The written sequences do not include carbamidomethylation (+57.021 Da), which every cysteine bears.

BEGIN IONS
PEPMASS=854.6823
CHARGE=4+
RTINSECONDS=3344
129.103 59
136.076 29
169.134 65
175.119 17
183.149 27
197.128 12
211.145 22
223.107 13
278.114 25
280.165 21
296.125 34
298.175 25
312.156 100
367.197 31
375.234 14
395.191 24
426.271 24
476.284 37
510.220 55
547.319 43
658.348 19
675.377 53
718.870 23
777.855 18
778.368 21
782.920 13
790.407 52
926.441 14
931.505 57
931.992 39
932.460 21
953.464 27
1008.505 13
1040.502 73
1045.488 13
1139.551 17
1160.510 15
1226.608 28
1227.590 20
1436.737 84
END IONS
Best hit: [Gln->pyro-Glu]-QSPVDIDTHTAKYDPSLKPLSVSYDQATSLR (near certain)
Calculated mass: 3414.6943 Da
Precursor error: +1.7 ppm
Share of listed intensity explained: 84%
Bonds covered: 16 of 30
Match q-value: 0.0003
Protein match: Carbonic anhydrase 2 (CA2, P00918)
Position in protein: 28-58
Residues whose order the peaks leave open: Q1-P3, I6-D14, P15-L17, P19-L20, S29-L30
What each peak is:
mz,ion
175.119,y1
375.234,y3
476.284,y4
547.319,y5
675.377,y6
790.407,y7
953.464,y8
1040.502,y9
1139.551,y10
1226.608,y11
1436.737,y13
718.870,y13 2+
782.920,y14 2+
931.505,y17 2+
296.125,b3
395.191,b4
510.220,b5
777.855,b14 2+
926.441,b17 2+
658.348,y6-NH3
278.114,b3-H2O
367.197,a4
169.134,internal PV-CO
183.149,internal PL-CO
197.128,internal PV
211.145,internal PL
280.165,internal PSL-H2O
298.175,internal PSL
312.156,internal PVD
426.271,internal PSLK
136.076,imm Y

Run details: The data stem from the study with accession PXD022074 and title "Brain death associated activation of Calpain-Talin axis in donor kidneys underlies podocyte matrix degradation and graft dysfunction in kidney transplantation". Sample: Homo sapiens. Sample details: run type: fraction series; material: kidney cortex biopsy, pooled; fraction: gel slice 18. enzyme=trypsin. Tandem mass spectra were obtained on Q Exactive HF.